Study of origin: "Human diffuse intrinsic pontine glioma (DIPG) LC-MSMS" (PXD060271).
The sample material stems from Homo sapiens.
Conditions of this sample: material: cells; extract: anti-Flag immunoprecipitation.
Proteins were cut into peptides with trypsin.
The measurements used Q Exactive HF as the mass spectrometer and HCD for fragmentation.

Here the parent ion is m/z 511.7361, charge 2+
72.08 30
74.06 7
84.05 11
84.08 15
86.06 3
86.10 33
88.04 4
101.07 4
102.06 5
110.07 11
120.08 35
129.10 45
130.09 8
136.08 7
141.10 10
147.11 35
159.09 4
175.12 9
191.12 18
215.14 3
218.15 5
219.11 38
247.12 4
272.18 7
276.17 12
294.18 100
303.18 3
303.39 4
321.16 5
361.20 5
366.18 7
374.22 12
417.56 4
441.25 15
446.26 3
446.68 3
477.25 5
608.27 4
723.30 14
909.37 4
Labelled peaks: 147.11 (y1 +K) | 608.27 (y5) | 723.30 (y6 +D) | 909.37 (y7 +W) | 129.10 (y1-H2O) | 130.09 (y1-NH3) | 446.68 (y7-NH3^2) | 272.18 (a2) | 74.06 (imm(T)) | 84.05 (imm(E-H2O)) | 84.08 (imm(K-NH3)) | 86.10 (imm(L/I)) | 88.04 (imm(D)) | 102.06 (imm(E)) | 159.09 (imm(W))
Putative peptide: LWDC(pam)ETGK (0.70)
Precursor neutral mass: 1021.458 Da